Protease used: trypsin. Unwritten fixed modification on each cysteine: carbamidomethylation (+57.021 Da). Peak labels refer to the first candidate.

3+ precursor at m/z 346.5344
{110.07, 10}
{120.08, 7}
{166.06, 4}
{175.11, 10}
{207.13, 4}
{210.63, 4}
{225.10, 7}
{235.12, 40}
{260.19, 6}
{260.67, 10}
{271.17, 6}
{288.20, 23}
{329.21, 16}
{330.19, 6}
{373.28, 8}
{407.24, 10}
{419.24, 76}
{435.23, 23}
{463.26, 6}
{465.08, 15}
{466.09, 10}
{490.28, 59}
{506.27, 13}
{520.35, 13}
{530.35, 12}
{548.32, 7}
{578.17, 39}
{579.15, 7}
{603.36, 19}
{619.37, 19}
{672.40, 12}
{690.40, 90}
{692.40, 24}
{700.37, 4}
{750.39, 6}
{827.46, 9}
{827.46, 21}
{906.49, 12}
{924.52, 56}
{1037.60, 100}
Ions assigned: 288.20 y2 | 419.24 y3 | 490.28 y4 | 603.36 y5 | 690.40 y6 | 827.46 y7 | 924.52 y8 | 435.23 b4 | 548.32 b5 | 619.37 b6 | 750.39 b7 | 271.17 y2-NH3 | 672.40 y6-H2O | 906.49 y8-H2O | 330.19 b3-H2O | 407.24 a4 | 1037.60 p | 225.10 internal HS | 235.12 internal PH | 506.27 internal PHSLA | 110.07 imm H
Rank 1: LPHSLAMIR (confidence 99%)
PTMs: none
Calculated mass: 1036.5852 Da
Matched intensity: 73%
Backbone bonds with an ion: 7 of 8
Measured neutral mass: 1036.581 Da
Order taken from the database: I8-R9